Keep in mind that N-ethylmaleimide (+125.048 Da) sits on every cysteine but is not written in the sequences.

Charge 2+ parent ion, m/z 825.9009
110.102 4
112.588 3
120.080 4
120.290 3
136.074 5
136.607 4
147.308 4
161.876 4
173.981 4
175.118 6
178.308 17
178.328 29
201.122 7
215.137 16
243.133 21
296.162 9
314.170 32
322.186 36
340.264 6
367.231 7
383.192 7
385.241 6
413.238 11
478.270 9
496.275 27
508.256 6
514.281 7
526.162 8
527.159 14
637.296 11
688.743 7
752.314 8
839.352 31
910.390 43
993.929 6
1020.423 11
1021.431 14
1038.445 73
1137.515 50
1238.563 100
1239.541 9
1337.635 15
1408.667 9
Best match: ELAVTVQASDEADFR
Est. probability: 99%
Chemical formula: C70H111N19O27; Theoretical neutral mass: 1649.7897 Da; Error: -1.5 ppm; Share of listed intensity explained: 77%; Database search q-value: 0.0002; Neutral mass: 1649.787 Da
Ions assigned: imm(F) 120.08, y1 175.12, int VT 201.12, a2 215.14, b2 243.13, b3-H2O 296.16, b3 314.17, y2 322.19, a4 385.24, b4 413.24, b5-H2O 496.28, y4 508.26, b5 514.28, y5 637.30, y6 752.31, y7 839.35, y8 910.39, y9-NH3 1021.43, y9 1038.45, y10 1137.52, y11 1238.56, y12 1337.64, y13 1408.67

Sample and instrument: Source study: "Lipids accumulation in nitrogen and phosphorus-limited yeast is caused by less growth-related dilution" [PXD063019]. Species in the dataset: Yarrowia lipolytica and Rhodotorula toruloides. Sample conditions: strain: IFO0880; material: cells; method: label-free data-dependent acquisition, Orbitrap Fusion Lumos. Protein digestion was performed with trypsin. The fragments were produced by HCD.